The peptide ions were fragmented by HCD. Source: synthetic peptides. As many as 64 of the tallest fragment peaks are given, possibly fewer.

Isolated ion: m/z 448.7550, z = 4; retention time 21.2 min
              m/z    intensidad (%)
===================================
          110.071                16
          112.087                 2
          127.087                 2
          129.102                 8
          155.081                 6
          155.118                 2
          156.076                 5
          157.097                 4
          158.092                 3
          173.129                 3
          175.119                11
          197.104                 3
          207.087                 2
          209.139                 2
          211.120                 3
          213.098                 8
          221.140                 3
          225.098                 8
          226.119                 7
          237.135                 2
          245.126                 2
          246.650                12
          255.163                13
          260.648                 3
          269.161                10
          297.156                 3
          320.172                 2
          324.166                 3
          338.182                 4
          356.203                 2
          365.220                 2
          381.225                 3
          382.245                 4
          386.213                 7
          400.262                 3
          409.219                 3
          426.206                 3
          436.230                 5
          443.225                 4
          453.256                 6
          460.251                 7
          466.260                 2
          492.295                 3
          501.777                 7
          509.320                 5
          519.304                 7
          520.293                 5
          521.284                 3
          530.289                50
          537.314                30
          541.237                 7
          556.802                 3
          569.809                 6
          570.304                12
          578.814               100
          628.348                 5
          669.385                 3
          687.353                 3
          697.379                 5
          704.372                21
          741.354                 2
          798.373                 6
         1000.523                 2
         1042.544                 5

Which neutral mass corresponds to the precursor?
Take the m/z, subtract 1.00728, multiply what remains by 4, and you get 1790.991 Da.

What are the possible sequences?
  KALSHVPGAARPFPTSR - secure, 99%

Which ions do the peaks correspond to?
y11 2+ at 578.81, y10 2+ at 530.29, b5 at 537.31, y6 at 704.37, Imm-H at 110.07, y11-NH3 2+ at 570.30, y1 at 175.12, b5 2+ at 269.16, internal-SH at 225.10, y4 at 460.25, b5-H2O at 519.30, y11 3+ at 386.21, y9 2+ at 501.78, internal-PGA at 226.12, internal-PGAAR at 453.26, internal-PG at 155.08, y11-H2O 2+ at 569.81, a5 at 509.32, y10-NH3 at 1042.54, b5-NH3 at 520.29, y12 2+ at 628.35, internal-LSH at 338.18, b4-H2O at 382.25, y4-NH3 at 443.23, y1-NH3 at 158.09, b5-NH3 2+ at 260.65, y10-H2O 2+ at 521.28, internal-ALSH at 409.22, internal-PGAA at 297.16, internal-SH-CO at 197.10, internal-SHV at 324.17, Imm-R-NH3 at 112.09, y2-NH3 at 245.13, internal-HV at 237.14, y8 2+ at 466.26, internal-LSH-H2O at 320.17, internal-PG-CO at 127.09, internal-HV-CO at 209.14, internal-GAAR at 356.20, internal-SH-H2O at 207.09

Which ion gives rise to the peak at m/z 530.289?
The ion at m/z 530.289 is y10 2+, corresponding to the last 10 residues (GAARPFPTSR), charge 2+.

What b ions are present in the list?
b5.